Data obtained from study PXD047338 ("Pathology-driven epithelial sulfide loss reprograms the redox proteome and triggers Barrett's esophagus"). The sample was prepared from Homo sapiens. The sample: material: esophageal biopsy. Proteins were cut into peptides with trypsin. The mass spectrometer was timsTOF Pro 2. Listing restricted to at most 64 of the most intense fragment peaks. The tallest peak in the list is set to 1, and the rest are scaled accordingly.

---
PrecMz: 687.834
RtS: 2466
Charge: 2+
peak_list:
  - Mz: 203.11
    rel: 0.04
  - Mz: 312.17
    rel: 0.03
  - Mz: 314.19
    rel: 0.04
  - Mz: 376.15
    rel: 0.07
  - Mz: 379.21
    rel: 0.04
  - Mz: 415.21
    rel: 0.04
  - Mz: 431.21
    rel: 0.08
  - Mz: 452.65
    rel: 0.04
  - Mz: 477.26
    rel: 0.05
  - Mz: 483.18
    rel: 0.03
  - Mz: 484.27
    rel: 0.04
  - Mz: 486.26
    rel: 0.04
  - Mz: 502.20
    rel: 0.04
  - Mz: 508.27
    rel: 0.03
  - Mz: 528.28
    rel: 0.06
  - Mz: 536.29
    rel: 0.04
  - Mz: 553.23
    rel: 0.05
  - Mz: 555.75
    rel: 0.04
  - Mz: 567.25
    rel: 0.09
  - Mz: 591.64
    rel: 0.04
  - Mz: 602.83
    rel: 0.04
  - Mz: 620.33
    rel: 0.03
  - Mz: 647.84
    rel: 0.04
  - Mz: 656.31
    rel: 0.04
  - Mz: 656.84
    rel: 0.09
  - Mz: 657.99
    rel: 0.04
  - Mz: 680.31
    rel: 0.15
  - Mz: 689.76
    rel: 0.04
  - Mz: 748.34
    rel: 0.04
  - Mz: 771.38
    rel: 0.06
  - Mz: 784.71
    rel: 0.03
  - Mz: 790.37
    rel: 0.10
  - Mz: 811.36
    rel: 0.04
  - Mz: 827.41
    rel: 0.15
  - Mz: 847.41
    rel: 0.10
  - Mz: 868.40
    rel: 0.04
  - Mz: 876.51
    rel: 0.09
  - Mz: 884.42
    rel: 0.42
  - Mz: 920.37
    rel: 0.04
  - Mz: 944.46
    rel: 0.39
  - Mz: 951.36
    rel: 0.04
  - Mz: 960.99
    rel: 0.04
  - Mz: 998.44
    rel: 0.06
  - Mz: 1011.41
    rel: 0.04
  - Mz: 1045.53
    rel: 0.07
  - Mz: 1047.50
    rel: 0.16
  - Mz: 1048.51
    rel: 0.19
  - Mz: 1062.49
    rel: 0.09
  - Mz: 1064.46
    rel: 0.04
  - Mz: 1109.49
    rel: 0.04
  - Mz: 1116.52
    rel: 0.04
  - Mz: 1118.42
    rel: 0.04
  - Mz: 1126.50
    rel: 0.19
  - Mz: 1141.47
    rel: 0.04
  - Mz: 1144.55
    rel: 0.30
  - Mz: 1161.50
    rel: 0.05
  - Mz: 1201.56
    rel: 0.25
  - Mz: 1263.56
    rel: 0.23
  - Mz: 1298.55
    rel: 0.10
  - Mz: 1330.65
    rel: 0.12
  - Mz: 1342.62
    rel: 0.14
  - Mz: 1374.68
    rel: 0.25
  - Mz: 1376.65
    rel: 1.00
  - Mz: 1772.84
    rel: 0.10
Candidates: {"ETVTPGPNFQER": 0.90}
PTMs: none | Elemental formula: C59H91N17O21 | Calculated mass: 1373.6575 Da | Share of listed intensity explained: 12% | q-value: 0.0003 | Protein's organism: Homo sapiens | Precursor neutral mass: 1373.653 Da
Ion assignments: {"b4": 431.21, "b5": 528.28, "y6": 790.37, "y7": 847.41, "y8": 944.46, "y9": 1045.53}